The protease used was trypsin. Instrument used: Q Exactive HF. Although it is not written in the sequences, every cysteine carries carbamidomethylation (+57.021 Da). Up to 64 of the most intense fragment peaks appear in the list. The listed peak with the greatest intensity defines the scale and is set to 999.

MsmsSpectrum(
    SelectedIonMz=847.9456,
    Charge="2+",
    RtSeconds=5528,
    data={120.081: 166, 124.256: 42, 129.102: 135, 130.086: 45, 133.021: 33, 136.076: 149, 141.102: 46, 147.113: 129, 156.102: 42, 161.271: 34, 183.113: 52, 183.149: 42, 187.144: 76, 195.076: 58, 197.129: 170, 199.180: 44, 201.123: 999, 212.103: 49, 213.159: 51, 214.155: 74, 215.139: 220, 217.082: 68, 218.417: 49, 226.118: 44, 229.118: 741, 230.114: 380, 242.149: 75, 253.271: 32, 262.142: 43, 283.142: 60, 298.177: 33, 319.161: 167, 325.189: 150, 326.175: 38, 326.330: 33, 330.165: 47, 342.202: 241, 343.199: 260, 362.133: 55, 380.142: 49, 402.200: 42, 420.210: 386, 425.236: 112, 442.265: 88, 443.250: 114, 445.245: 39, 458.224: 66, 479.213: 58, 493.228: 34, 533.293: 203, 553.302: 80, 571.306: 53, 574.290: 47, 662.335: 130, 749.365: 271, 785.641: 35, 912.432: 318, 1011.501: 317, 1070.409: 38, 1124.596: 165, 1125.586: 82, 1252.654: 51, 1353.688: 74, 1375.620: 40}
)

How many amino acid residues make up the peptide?
Residues: 15.

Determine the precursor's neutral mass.
1693.877 Da, i.e. (m/z − 1.00728) × 2.

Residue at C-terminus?
Lysine, written K.

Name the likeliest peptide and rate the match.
{"DIITQIVYSEITGDK": "firm, 99%"}

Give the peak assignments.
129.102 y1-H2O, 130.086 y1-NH3, 136.076 imm. Y, 147.113 y1, 187.144 internal-IT-CO, 197.129 internal-IT-H2O, 201.123 a2, 212.103 internal-TQ-H2O, 213.159 internal-IV, 214.155 internal-QI-CO, 215.139 internal-IT, 217.082 internal-SE, 229.118 b2, 230.114 internal-TQ, 242.149 internal-QI, 262.142 y2, 319.161 y3, 325.189 internal-ITQ-H2O, 330.165 internal-SEI, 342.202 b3, 343.199 internal-ITQ, 402.200 y4-H2O, 420.210 y4, 425.236 b4-H2O, 442.265 internal-TQIV, 443.250 b4, 479.213 internal-VYSE, 493.228 internal-YSEI, 533.293 y5, 553.302 b5-H2O, 571.306 b5, 662.335 y6, 749.365 y7, 912.432 y8, 1011.501 y9, 1353.688 y12

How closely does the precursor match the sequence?
By calculation the m/z is 847.9460, which means an error of -0.5 ppm.

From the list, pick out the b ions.
b2, b3, b4 and b5.